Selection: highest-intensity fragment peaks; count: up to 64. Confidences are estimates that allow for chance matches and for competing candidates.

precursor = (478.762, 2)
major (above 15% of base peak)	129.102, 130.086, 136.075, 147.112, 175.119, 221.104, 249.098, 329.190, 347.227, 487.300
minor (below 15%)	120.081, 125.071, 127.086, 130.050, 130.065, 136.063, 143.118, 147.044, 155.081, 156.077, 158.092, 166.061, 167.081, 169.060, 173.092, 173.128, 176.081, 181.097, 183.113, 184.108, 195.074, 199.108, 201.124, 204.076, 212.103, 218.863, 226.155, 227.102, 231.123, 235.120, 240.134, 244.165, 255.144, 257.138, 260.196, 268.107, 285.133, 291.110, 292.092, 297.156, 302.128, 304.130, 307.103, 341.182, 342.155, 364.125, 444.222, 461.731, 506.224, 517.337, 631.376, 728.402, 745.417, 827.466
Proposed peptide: NPNGGGISIK (very strong, 99%)
PTMs: none
Calculated monoisotopic mass: 955.5087 Da
Bond coverage: 6 of 9
Precursor neutral mass: 955.509 Da
Cleavage: one end was not made by the enzyme
Identified fragments:
- 129.102: y1-18
- 130.086: y1-17
- 147.112: y1
- 184.108: a2
- 195.074: b2-17
- 212.103: b2
- 260.196: y2
- 347.227: y3
- 517.337: y5
- 631.376: y7
- 745.417: y8

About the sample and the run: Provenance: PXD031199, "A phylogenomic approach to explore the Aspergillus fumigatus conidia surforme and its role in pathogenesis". Sample conditions: material: conidial surface peptides (trypsin shaving); medium: potato dextrose agar. Enzyme used for proteolysis: trypsin. Spectrometer: Q Exactive HF.